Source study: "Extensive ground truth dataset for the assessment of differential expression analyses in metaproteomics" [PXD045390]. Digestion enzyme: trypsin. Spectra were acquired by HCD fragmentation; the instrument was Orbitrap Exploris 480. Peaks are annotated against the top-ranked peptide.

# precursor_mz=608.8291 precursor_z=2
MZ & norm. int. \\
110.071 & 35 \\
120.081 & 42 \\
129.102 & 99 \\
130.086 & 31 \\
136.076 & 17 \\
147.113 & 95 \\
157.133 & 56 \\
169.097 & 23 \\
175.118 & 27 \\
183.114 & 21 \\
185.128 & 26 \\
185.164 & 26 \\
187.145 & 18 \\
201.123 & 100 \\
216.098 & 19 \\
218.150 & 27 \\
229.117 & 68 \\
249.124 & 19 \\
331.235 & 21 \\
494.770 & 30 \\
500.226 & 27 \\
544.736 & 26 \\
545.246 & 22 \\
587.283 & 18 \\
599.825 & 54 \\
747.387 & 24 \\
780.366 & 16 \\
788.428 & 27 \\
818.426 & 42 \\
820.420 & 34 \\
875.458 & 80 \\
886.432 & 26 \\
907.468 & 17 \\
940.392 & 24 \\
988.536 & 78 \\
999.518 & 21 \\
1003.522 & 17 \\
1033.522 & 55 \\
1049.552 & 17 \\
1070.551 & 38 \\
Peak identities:
| m/z | ion |
|---|---|
| 129.102 | y1-H2O |
| 130.086 | y1-NH3 |
| 147.113 | y1 |
| 157.133 | int IA-CO |
| 185.128 | int IA |
| 201.123 | a2 |
| 218.150 | y2 |
| 229.117 | b2 |
| 331.235 | y3 |
| 494.770 | y9 2+ |
| 599.825 | parent-H2O 2+ |
| 788.428 | y7 |
| 875.458 | y8 |
| 886.432 | b8 |
| 988.536 | y9 |
| 999.518 | b9 |
| 1070.551 | b10 |
Best hit: EVLSADRDIAK
Assignment confidence: 99%
Calculated mass: 1215.6459 Da
Precursor error: -1.9 ppm
Cleavages seen: 6 of 10